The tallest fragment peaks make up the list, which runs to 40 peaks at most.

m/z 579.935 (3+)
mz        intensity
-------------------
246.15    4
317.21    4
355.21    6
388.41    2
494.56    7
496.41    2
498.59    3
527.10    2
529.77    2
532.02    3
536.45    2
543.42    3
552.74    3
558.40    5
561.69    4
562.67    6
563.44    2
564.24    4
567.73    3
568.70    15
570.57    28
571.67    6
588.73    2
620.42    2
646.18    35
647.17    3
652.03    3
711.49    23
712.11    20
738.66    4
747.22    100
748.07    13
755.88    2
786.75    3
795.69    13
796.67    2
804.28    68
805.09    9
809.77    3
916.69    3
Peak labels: y14^2 or b7 at 747.22, y15^2 at 804.28, y12^2 at 646.18, y13^2 at 711.49, b2 at 246.15, b3 at 317.21, y10^2 at 532.02, y9^2 at 496.41, y3 at 388.41
Sequence: MNAMNNASENASDLKK - 99%
Elemental formula: C68H116N22O27S2 | Calculated mass: 1736.7822 Da | Intensity explained: 57%

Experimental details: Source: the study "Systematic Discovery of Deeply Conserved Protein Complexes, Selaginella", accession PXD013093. The sample originates from Selaginella moellendorffii. Co-fractionation mass spectrometry of a native protein extract from the spike moss Selaginella moellendorffii to discover conserved protein complexes. One extract from green tissue was separated by size exclusion chromatography and by a triple-column ion exchange series, and each fraction was analysed by LC-MS/MS. The sample: run type: fraction series; material: green tissue; extract: native protein extract, size exclusion chromatography; fraction: SEC fraction 20. Proteolytic enzyme: trypsin. Instrument for these spectra: Orbitrap Fusion Lumos. The fragment scans are low resolution (about ±0.5 m/z).